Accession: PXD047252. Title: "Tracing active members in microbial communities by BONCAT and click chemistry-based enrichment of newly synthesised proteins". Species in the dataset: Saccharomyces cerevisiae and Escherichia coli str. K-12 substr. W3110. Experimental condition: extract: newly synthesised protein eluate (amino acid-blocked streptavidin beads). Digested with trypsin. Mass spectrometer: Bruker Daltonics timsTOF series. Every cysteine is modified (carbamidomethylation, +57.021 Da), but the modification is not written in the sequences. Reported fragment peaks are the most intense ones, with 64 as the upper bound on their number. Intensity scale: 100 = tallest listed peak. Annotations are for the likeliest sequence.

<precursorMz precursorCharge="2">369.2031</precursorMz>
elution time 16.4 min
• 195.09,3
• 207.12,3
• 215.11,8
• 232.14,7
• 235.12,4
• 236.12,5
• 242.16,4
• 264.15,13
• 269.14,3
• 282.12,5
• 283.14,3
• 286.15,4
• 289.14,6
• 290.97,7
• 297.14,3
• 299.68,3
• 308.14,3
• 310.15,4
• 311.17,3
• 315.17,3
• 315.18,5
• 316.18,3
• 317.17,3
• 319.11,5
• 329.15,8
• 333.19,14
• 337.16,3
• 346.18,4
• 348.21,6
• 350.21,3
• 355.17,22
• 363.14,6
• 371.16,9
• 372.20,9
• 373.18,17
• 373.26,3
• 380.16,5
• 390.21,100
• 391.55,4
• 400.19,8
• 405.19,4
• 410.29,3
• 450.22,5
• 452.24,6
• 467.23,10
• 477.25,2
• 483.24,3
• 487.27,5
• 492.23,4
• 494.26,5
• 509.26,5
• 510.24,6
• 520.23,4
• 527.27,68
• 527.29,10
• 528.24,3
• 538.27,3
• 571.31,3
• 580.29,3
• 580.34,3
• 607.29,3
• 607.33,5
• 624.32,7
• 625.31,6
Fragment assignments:
232.14  y2 +GR
333.19  y3 +T
390.21  y4 +G
527.27  y5 +H
624.32  y6 +P
348.21  b3 +LPH
215.11  y2-NH3
315.18  y3-H2O
372.20  y4-H2O
373.18  y4-NH3
509.26  y5-H2O
510.24  y5-NH3
607.29  y6-NH3
207.12  internal PH-CO
235.12  internal PH
Putative peptide: LPHGTGR
P(correct): 0.98
Chemical formula: C31H52N12O9
Intensity explained: 52%
Precursor neutral mass: 736.392 Da
Termini: one end was not made by the enzyme
Residues the ladder does not order: G6-R7